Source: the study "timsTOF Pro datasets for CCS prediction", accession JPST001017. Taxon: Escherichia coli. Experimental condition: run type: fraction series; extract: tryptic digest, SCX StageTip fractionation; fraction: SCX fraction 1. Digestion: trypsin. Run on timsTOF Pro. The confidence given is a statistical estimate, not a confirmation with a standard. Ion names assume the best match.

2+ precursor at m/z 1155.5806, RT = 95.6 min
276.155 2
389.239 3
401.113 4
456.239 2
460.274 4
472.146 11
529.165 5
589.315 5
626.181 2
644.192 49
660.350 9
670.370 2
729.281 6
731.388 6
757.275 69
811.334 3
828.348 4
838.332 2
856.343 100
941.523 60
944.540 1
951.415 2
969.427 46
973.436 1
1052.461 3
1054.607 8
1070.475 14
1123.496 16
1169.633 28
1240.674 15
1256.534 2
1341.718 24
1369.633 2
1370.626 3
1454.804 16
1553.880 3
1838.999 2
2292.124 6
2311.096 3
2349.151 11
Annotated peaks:
276.155  y(2)
389.239  y(3)
401.113  b(3)
460.274  y(4)
472.146  b(4)
529.165  b(5)
589.315  y(5)
626.181  b(6)-18
644.192  b(6)
660.350  y(6)
729.281  a(7)
731.388  y(7)
757.275  b(7)
828.348  a(8)
838.332  b(8)-18
856.343  b(8)
941.523  y(9)
951.415  b(9)-18
969.427  b(9)
1052.461  b(10)-18
1054.607  y(10)
1070.475  b(10)
1123.496  b(11)-18
1169.633  y(11)
1240.674  y(12)
1256.534  b(12)
1341.718  y(13)
1369.633  b(13)
1370.626  b(13) 13C
1454.804  y(14)
1553.880  y(15)
1838.999  y(18)
Proposed peptides:
#1 (pyro)-QC(cam)EAGDLVITADIPLAAEAIEK, probability 0.99
Theoretical neutral mass: 2309.1461 Da
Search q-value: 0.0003
Precursor neutral mass: 2309.147 Da